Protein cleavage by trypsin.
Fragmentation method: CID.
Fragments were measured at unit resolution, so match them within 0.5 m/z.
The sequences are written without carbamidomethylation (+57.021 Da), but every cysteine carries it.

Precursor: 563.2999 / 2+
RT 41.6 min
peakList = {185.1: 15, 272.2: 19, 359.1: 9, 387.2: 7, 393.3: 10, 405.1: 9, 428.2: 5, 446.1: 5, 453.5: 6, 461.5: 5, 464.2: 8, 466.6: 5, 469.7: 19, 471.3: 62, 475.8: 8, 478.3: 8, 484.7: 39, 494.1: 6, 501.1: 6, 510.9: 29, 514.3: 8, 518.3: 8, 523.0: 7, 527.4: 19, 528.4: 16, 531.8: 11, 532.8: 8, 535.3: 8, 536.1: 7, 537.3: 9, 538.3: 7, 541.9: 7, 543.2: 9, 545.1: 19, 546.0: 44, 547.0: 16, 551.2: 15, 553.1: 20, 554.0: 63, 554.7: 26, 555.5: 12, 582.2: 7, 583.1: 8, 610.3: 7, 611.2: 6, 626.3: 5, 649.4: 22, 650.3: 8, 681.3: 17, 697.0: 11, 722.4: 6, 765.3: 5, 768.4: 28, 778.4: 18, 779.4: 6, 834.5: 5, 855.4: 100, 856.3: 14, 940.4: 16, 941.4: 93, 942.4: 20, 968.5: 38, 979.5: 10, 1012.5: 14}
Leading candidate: IAYENAAFVK - 99%
PTMs: none
Formula: C53H80N12O15
Monoisotopic mass: 1124.5866 Da
Mass error: -1.2 ppm
Matched intensity: 34%
Backbone bonds with an ion: 8 of 9
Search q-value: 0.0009
Observed mass: 1124.585 Da
Residues whose order the peaks leave open: F8-V9
Matched peaks: b2 (185.1) | y3 (393.3) | y4-H2O (446.1) | y4 (464.2) | y8 2+ (471.3) | y5-NH3 (518.3) | y5 (535.3) | prec-H2O 2+ (554.0) | y6 (649.4) | y6 isotope (650.3) | y7 (778.4) | y7 isotope (779.4) | y8 (941.4) | y8 isotope (942.4) | b9 (979.5) | y9 (1012.5)